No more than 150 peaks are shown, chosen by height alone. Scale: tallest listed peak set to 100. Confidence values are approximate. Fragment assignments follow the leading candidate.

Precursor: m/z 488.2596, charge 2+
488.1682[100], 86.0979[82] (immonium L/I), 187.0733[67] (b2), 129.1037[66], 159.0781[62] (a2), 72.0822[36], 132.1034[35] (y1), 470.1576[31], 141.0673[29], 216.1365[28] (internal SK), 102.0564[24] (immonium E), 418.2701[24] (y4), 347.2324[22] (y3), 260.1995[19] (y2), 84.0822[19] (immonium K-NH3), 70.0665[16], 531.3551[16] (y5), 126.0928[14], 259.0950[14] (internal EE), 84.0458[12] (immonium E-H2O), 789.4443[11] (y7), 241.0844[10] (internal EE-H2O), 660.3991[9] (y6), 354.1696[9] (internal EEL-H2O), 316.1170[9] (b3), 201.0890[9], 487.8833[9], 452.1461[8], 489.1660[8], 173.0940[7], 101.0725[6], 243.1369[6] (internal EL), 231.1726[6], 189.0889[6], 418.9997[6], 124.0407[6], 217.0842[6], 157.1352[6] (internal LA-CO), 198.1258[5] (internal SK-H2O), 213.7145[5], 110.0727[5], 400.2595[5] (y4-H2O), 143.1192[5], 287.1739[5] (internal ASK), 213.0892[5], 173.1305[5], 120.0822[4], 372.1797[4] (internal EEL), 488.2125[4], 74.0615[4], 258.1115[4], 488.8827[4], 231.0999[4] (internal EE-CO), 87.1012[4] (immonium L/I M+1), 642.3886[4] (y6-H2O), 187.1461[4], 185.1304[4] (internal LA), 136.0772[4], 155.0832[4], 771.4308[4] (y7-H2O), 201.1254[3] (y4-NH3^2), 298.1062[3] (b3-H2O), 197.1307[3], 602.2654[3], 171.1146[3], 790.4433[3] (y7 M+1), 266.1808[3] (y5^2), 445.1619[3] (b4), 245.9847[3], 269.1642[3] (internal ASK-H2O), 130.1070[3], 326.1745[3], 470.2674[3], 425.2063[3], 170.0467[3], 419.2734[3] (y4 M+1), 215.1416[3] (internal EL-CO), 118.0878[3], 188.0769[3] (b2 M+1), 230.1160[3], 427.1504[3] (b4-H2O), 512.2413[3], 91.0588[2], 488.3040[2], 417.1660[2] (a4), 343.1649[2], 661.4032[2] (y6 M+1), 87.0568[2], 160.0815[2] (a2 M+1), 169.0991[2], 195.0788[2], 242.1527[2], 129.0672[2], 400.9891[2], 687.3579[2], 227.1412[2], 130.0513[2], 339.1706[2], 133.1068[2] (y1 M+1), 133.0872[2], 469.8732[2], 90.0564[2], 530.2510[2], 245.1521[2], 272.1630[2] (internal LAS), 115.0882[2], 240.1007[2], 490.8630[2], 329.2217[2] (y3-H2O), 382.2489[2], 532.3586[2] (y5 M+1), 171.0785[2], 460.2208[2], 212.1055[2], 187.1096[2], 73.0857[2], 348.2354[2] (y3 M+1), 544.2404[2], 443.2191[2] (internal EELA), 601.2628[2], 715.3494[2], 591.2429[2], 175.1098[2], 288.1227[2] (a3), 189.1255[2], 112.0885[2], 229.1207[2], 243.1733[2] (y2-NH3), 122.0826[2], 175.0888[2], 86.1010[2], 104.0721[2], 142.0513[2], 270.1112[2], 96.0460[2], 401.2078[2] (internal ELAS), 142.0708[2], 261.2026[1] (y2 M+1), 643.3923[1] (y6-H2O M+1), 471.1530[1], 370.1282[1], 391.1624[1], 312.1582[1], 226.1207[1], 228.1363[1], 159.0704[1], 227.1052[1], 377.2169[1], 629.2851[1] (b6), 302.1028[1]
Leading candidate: GEEELASKL - very strong
Share of listed intensity explained: 51% | Backbone bonds with an ion: 7 of 8 | Protein: Serine/threonine-protein phosphatase PGAM5, mitochondrial (PGAM5, Q96HS1) | Species: Homo sapiens | Observed mass: 974.505 Da

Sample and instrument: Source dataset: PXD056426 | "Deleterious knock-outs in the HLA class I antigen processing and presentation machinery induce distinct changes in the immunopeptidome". Sample from Homo sapiens. Experimental condition: strain: HAP1; material: cultured cells; extract: HLA class I immunopeptides (W6/32 immunoprecipitation). Data were acquired on peptides that had not been treated with a protease. Precursors were fragmented using HCD; instrument: Q Exactive HF.